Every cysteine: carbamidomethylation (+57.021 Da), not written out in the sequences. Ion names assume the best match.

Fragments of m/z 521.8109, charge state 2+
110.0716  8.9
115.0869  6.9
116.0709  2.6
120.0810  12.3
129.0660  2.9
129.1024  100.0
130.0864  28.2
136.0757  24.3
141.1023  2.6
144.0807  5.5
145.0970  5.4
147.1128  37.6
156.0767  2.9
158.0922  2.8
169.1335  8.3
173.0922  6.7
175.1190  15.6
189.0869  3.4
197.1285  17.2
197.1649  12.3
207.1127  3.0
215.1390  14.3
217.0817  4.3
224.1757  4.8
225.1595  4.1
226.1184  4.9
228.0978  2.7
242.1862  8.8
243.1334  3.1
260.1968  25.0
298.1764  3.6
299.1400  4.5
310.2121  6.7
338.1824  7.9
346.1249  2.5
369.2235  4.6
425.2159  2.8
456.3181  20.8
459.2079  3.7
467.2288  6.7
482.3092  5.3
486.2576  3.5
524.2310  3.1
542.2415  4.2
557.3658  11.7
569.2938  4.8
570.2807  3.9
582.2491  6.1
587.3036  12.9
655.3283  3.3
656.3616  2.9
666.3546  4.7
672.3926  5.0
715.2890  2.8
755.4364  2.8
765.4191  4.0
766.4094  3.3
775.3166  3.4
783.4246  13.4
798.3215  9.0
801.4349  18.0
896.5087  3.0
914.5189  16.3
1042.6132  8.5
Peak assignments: y(1) +K = 147.1128 | y(2) +L = 260.1968 | y(4) +PV = 456.3181 | y(5) +T = 557.3658 | y(6) +D = 672.3926 | y(7) +E = 801.4349 | y(8) +L = 914.5189 | b(2) +KL = 242.1862 | b(4) +ED = 486.2576 | b(5) +T = 587.3036 | b(7) +PV = 783.4246 | b(8) +L = 896.5087 | y(1)-H2O = 129.1024 | y(1)-NH3 = 130.0864 | b(2)-H2O = 224.1757 | b(2)-NH3 = 225.1595 | b(5)-H2O = 569.2938 | b(5)-NH3 = 570.2807 | b(7)-H2O = 765.4191 | prec = 1042.6132 | int(TPV) = 298.1764 | int(PVL) = 310.2121 | int(EDT) = 346.1249 | int(LEDT) = 459.2079
Ranking:
#1 KLEDTPVLK (99%)
PTMs: none
Chemical formula: C47H83N11O15
Theoretical neutral mass: 1041.6070 Da
Precursor mass error: +0.2 ppm
Intensity explained: 58%
Cleavages seen: 7 of 8
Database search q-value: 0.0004

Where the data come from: Species in the dataset: Spodoptera frugiperda and Trichoplusia ni. Sample conditions: strain: Sf21; material: cells; extract: tryptic peptides, high pH reversed-phase prefractionated; method: MaxQuant Andromeda peak list, HCD FTMS. Proteolysis: trypsin. Fragment peaks have been charge-reduced to 1+ wherever their charge could be determined.